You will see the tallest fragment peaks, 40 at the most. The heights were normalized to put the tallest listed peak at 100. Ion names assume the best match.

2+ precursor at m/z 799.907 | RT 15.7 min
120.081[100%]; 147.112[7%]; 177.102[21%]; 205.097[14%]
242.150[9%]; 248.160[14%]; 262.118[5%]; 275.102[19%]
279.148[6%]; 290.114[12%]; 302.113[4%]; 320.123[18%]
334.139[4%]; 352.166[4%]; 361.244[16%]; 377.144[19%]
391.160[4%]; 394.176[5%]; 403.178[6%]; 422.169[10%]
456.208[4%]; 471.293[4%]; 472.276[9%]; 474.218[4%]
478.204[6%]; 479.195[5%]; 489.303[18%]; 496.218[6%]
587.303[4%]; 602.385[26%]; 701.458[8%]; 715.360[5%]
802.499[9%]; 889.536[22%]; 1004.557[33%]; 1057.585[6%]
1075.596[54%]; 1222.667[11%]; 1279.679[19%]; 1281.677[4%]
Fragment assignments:
mz,ion
120.081,imm. F
147.112,y1+
177.102,internal GF-CO
205.097,internal GF
242.150,internal LQ
248.160,y2+
262.118,internal GFG
302.113,b3-H2O+
320.123,b3+
334.139,internal FAD
352.166,internal FGF
361.244,y3+
377.144,b4+
391.160,internal GFAD
403.178,internal DSTV
471.293,y4-H2O+
472.276,y4-NH3+
489.303,y4+
602.385,y5+
701.458,y6+
802.499,y7+
889.536,y8+
1004.557,y9+
1057.585,y10-H2O+
1075.596,y10+
1222.667,y11+
1279.679,y12+
ID: DGFGFADSTVLQLTK (secure)
Theoretical neutral mass: 1597.7988 Da; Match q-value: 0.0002; Observed mass: 1597.799 Da; Stretches of unproven order: D1-F3

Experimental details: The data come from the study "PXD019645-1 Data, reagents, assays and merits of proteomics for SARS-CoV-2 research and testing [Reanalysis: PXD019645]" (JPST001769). Proteolysis was carried out with trypsin. Data acquired on Orbitrap Fusion Lumos.